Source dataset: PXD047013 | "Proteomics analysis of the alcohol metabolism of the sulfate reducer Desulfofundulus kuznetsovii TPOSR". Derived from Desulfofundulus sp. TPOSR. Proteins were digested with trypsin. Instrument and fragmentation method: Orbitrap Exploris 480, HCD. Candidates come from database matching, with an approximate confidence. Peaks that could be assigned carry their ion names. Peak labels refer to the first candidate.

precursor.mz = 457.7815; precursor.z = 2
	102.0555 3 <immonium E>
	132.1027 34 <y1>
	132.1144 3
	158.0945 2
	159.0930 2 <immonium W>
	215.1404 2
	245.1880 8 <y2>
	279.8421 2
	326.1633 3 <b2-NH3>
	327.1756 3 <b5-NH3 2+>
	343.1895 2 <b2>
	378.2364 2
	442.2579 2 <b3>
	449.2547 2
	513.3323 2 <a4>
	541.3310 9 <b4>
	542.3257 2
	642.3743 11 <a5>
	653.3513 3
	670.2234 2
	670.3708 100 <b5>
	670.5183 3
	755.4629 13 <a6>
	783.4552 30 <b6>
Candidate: WRVVEIL (very strong, 99%)
Modifications: none; Chemical formula: C44H71N11O10; Precursor error: +10.8 ppm; Backbone bonds with an ion: 5 of 6; Measured neutral mass: 913.548 Da; Cleavage: one end was not made by the enzyme; Order not shown by the fragments: W1-R2